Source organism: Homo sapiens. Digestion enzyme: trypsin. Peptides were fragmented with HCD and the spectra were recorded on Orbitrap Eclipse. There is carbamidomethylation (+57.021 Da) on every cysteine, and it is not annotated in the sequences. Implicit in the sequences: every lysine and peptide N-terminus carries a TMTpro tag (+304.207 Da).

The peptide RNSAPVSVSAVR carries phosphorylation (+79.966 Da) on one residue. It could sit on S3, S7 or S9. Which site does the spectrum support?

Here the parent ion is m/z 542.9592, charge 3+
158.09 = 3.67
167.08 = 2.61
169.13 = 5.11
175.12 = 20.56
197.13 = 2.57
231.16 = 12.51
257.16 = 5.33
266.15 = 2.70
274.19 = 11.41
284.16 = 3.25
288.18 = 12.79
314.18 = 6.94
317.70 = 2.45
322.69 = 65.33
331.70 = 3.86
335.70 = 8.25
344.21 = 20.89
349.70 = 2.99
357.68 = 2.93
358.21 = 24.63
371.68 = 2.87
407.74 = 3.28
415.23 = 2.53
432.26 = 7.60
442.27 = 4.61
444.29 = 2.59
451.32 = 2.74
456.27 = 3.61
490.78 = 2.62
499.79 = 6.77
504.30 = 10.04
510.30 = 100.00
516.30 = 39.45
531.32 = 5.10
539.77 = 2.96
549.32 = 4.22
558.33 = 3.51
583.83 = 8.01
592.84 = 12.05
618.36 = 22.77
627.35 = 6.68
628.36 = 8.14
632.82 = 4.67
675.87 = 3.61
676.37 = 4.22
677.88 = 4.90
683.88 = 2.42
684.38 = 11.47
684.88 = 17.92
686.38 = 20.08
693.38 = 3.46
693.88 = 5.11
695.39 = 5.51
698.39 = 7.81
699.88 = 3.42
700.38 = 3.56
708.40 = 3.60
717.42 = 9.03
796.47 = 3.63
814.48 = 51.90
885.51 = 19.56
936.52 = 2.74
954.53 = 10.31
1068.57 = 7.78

Answer: S3 (RNS[+79.9663]APVSVSAVR). y6+ at 618.36, y8+ at 814.48 and y9+ at 885.51 can be explained by S3 but not by S7. Placement on S3 fits y6+ at 618.36, y8+ at 814.48 and y9+ at 885.51; placement on S9 does not.

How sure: secure, 99%
Assigned peaks: 510.30 is p-H3PO4+++; 322.69 is b3-H3PO4++; 814.48 is y8+; 358.21 is b4-H3PO4++; 618.36 is y6+; 175.12 is y1+; 885.51 is y9+; 288.18 is b2++; 231.16 is b1++; 592.84 is b9-H3PO4++; 274.19 is y2+; 954.53 is y10-H3PO4+; 717.42 is y7+; 628.36 is b10-H3PO4++; 1068.57 is y11-H3PO4+; 432.26 is y4+; 499.79 is b7-H3PO4++; 257.16 is y2-NH3+; 169.13 is internal PV-CO; 531.32 is y5+; 632.82 is b9-H2O++; 549.32 is b8-H3PO4++; 158.09 is y1-NH3+; 796.47 is y8-H2O+; 456.27 is b6-H3PO4++; 558.33 is b2-NH3+; 407.74 is y8++; 284.16 is internal PVS; 539.77 is b7-H2O++; 371.68 is b3++; 266.15 is internal PVS-H2O; 197.13 is internal PV; 415.23 is y4-NH3+